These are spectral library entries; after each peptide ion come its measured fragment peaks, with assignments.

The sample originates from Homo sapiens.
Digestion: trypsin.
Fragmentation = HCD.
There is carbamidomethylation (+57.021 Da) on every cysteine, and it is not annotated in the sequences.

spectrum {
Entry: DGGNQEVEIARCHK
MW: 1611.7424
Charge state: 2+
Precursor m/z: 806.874
#m/z  Rel. Int. (%)  Ion
110.071  19  imm(H)
129.102  10  y1-H2O
130.086  9  y1-NH3
145.061  3  a2
147.113  14  y1
156.076  5
172.071  4  internal-GN
173.056  12  b2
212.066  4  b3-H2O
226.082  4
229.093  4  internal-GGN
230.077  10  b3
243.109  5  internal-NQ
258.109  5  internal-QE
266.161  8  y2-H2O
284.171  16  y2
298.095  4  internal-CH
299.099  7
326.108  4  b4-H2O
327.092  3  b4-NH3
344.119  22  b4
361.146  9
426.197  3
437.140  4
438.125  5
444.203  12  y3
445.285  4
454.165  4  b5-H2O
455.150  13  b5-NH3
472.176  17  b5
473.169  3
543.245  5
549.157  4
556.196  4
566.183  5
567.170  10
583.203  4
584.195  17  b6-NH3
585.185  3
600.303  21  y4
601.222  16  b6
626.315  4  y10-H2O²⁺
626.812  8  y10-NH3²⁺
635.322  11  y10²⁺
653.325  4
654.311  5  y5-NH3
656.334  4
662.314  3
671.340  40  y5
674.824  4
675.317  4
683.255  8
683.830  4  y11-NH3²⁺
685.319  5
692.342  8  y11²⁺
700.289  7  b7
711.315  6
711.827  5
712.344  5  y12-NH3²⁺
719.828  23
720.849  14  y12²⁺
725.318  3  b13-NH3²⁺
725.809  3
733.826  18  b13²⁺
739.365  3
740.359  9  y13-H2O²⁺
740.854  15  y13-NH3²⁺
742.831  35
749.364  66  y13²⁺
752.368  5
754.854  4
761.373  8
766.416  3
767.376  5
768.365  3
780.844  3
784.426  30  y6
786.369  3
789.361  14
789.858  15
797.873  61  p-H2O²⁺
798.369  100  p-NH3²⁺
812.304  5  b8-NH3
829.331  9  b8
884.437  5
895.458  8  y7-H2O
913.466  56  y7
994.524  4  y8-H2O
995.507  6  y8-NH3
1012.535  48  y8
1014.514  4
1123.562  6  y9-H2O
1141.577  31  y9
1169.555  10  b11
1252.608  5  y10-NH3
1269.641  7  y10
1301.591  4  a12
1329.583  10  b12
1466.644  8  b13
1484.660  6
}
Posterior probability: 0.90

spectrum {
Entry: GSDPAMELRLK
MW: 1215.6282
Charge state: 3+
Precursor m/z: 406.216
#m/z  Rel. Int. (%)  Ion
101.006  7
101.071  9
102.055  38  imm(E)
104.053  12  imm(M)
110.071  4
113.071  4
113.107  11
115.050  9
116.983  4
117.066  36  a2
119.049  4
120.081  45
127.050  54  b2-H2O
127.087  14
129.066  9
129.102  92  y1-H2O
130.065  7
130.086  72  y1-NH3
131.081  15
136.076  96
141.065  9
141.102  58
145.061  32  b2
147.113  88  y1
150.058  8
157.061  19
159.076  6
169.097  48
170.091  12
175.071  7
175.089  13
185.056  13
185.092  23
185.164  11
186.088  8
197.128  67
200.139  7  y3-NH3²⁺
201.123  16
203.066  10
207.112  8
209.128  7
213.087  16
215.140  20
218.150  25
224.139  8
225.124  17
231.112  11
233.093  4
237.122  4
240.133  9
242.077  28  b3-H2O
242.150  8
252.134  7
253.166  4
257.161  6
258.146  22
260.197  11  y2
265.194  11  y4²⁺
270.144  4
284.123  22  internal-DPA
305.182  60
319.855  31  y8³⁺
320.723  10
346.520  9
346.684  22
375.224  9
395.236  17  y6²⁺
397.224  10
400.211  7  p-H2O³⁺
401.705  6
402.212  4
410.715  14
415.234  8
416.297  12  y3
430.755  25  y7²⁺
444.317  4
448.255  4
466.268  21
468.247  25
479.281  100  y8²⁺
488.306  10
494.260  13
504.267  15
529.381  46  y4
530.326  7
536.798  13  y9²⁺
551.282  4
569.289  22
577.298  14
595.306  16
640.425  12
658.425  57  y5
661.367  12
698.392  11
732.407  7
772.440  6  y6-NH3
789.464  85  y6
791.458  7
860.499  68  y7
862.494  9
}
Posterior probability: 0.99

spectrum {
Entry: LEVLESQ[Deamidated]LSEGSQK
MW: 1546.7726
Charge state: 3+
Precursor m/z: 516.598
#m/z  Rel. Int. (%)  Ion
120.082  9
129.102  12  y1-H2O
130.066  6
130.087  2  y1-NH3
134.994  3
136.076  5
147.113  8  y1
157.098  3
157.134  2
159.092  17
170.061  8
173.129  2  internal-LS-CO
175.120  8
185.165  13  internal-VL-CO
187.087  3
189.088  7  internal-ES-CO
199.072  11  internal-ES-H2O
200.144  8
201.124  6  internal-LS
204.135  2
208.064  8
210.080  21
213.160  9  internal-VL
213.993  2
215.140  24  a2
217.082  14  internal-ES
225.042  2
227.155  3
232.061  13
239.094  7
243.134  40  b2
247.112  8
255.020  3
255.150  19
257.160  3  y2-H2O
258.145  6  y2-NH3
272.176  39
283.143  7
284.009  3
300.173  12
301.142  3
312.156  6  internal-LES-H2O
318.155  5  y6²⁺
324.193  3  b3-H2O
326.188  3
328.116  2
330.167  3  internal-LES
342.203  26  b3
356.219  2
362.204  6  y3
371.000  3
371.208  3
372.172  2
401.213  4  y4-H2O
411.224  3
419.226  42  y4
431.237  13
441.198  10
455.287  6  b4
466.960  4
471.245  3  internal-EVLE
487.215  8
487.885  2
501.283  2
524.309  2
530.261  7  y5-H2O
540.265  11
546.266  12
548.269  29  y5
563.257  3
584.331  10  b5
587.325  10
588.346  2
600.267  2
605.296  2
617.285  4  y6-H2O
618.279  3  y6-NH3
635.300  100  y6
653.352  13  b6-H2O
659.352  14
660.351  20
669.310  2
671.359  8  b6
700.412  7
713.372  6
730.384  47
731.386  82
733.371  12
734.365  2
748.385  27  y7
782.396  8  b7-H2O
800.410  9  b7
819.444  9
843.469  5
844.473  18
846.453  4
877.426  3  y8
946.451  2  y9-H2O
964.468  5  y9
1075.494  3  y10-H2O
}
Posterior probability: 0.99

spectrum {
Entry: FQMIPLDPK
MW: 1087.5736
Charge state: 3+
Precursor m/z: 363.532
#m/z  Rel. Int. (%)  Ion
84.045  5  imm(Q-NH3)
84.081  16  imm(K-NH3)
86.097  100  imm(L/I)
88.040  3  imm(D)
93.055  1
97.065  1
98.061  3
98.097  1
101.072  3  imm(Q)
101.108  3  imm(K)
103.039  7
104.053  11  imm(M)
110.071  1
116.017  3
116.071  1
120.081  58  imm(F)
122.073  2
122.081  1
129.102  19  y1-H2O
130.050  1
130.086  6  y1-NH3
132.081  1
133.033  1
133.043  8
136.076  2
143.117  1
146.063  10
147.077  3
147.113  15  y1
150.058  7
157.134  3
158.092  1
162.022  7
165.102  14
169.170  3
171.113  1
174.058  5
175.119  8
179.048  16
181.044  4
183.149  8  internal-IP-CO
185.129  1
197.128  1
197.165  3
209.129  1
211.144  6  internal-IP
217.136  3  internal-MI-CO
219.149  4
225.159  1
226.155  14  y2-H2O
233.165  4
244.165  90  y2
245.131  1  internal-MI
246.636  1
247.144  6
248.143  3  a2
254.187  1
259.106  8  b2-NH3
259.660  1
261.158  2
263.149  3
268.662  6
276.134  83  b2
276.165  7  y5-H2O²⁺
294.181  3
305.085  3
318.181  11
319.178  18
321.817  5
326.171  29  internal-PLD
335.094  3
351.203  1
359.192  3  y3
373.187  3  internal-QMI
386.211  2
389.251  9
404.271  1
407.174  23  b3
445.254  3
446.252  1
472.277  3  y4
492.264  3  a4
520.258  4  b4
536.318  17
569.331  13  y5
617.306  1  b5
}
Posterior probability: 0.99

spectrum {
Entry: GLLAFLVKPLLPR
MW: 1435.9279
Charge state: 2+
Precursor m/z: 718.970
#m/z  Rel. Int. (%)  Ion
101.072  7
102.056  7
110.072  5
112.087  4  imm(R-NH3)
120.081  55  imm(F)
129.103  40
130.087  9
136.076  24
143.118  25  a2
147.113  11
157.134  5  internal-LA-CO
158.093  4  y1-NH3
169.134  6
171.113  31  b2
175.120  19  y1
181.097  2
183.149  6  internal-PL-CO
185.129  11  internal-LA
185.165  4
191.119  6  internal-AF-CO
197.130  6
199.108  5
199.181  18  internal-LL-CO
201.124  6
211.145  10  internal-PL
212.141  5
216.098  7
219.113  15  internal-AF
225.197  5
227.104  5
227.176  14  internal-LL
228.171  8  internal-VK
232.141  6
233.165  9  internal-FL-CO
239.176  15
242.151  8
253.191  4
255.146  15  y2-NH3
261.160  14  internal-FL
272.172  18  y2
273.161  5
276.134  6
284.197  65  b3
287.136  5
287.175  7
294.182  4
299.173  4
302.136  4
310.214  6
318.182  7
324.228  8  internal-PLL
327.241  9  a4
332.198  26  internal-LAF
345.225  4
352.261  4
355.162  6
355.235  26  b4
358.137  9
361.225  6
368.231  4  y3-NH3
385.257  6  y3
386.247  10
389.219  15
423.297  6
429.178  4
431.266  7  internal-AFLV
442.278  4
445.281  4  internal-LLAF
452.326  9  internal-KPLL
457.283  11
468.319  2
474.309  13  a5
480.320  2
502.303  15  b5
541.860  5  y9²⁺
542.362  5  y9²⁺ iso1
553.311  4
577.377  5  y10²⁺
578.368  5  y5-NH3
587.393  4  a6
593.333  5
595.394  100  y5
615.387  5  b6
616.384  8
648.340  7
654.357  12
655.347  7
660.315  10
706.474  4
715.447  5
723.489  68  y6
777.445  2
822.558  84  y7
844.482  2
871.463  5
935.643  65  y8
988.548  7
1082.710  56  y9
1153.749  37  y10
1266.822  6  y11
}
Posterior probability: 0.99